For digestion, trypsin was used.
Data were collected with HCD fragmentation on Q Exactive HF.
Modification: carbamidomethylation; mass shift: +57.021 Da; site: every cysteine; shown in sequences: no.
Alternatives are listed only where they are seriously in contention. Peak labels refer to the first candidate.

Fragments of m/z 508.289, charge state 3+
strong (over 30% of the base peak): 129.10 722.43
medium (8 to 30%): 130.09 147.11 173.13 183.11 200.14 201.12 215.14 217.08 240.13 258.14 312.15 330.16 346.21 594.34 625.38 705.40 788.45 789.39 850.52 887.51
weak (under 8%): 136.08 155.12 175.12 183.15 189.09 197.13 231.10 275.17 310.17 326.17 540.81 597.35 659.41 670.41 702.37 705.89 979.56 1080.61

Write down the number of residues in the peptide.
13 residues.

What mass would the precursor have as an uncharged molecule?
Computed: 1521.845 Da. Method: (m/z − 1.00728) × 3.

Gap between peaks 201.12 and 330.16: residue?
Peak-to-peak difference 129.04; matches glutamate (E), residue mass 129.04.

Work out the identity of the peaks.
147.11 -> y1 +K | 275.17 -> y2 +Q | 625.38 -> y5 +PRP | 722.43 -> y6 +P | 850.52 -> y7 +K | 979.56 -> y8 +E | 1080.61 -> y9 +T | 540.81 -> y9++ | 597.35 -> y10++ +I | 705.40 -> y12++ +SE | 201.12 -> b2 +LS | 330.16 -> b3 +E | 129.10 -> y1-H2O | 130.09 -> y1-NH3 | 258.14 -> y2-NH3 | 183.11 -> b2-H2O | 173.13 -> a2 | 189.09 -> int SE-CO | 197.13 -> int IT-H2O | 215.14 -> int IT | 217.08 -> int SE | 231.10 -> int TE

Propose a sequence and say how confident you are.
LSEITEKPPRPQK
Match confidence: 0.99
Likely co-fragmented peptide: KVESLIAQK (2+), giving 346.21 -> y3 | 659.41 -> y6 | 670.41 -> b6 | 788.45 -> y7 | 887.51 -> y8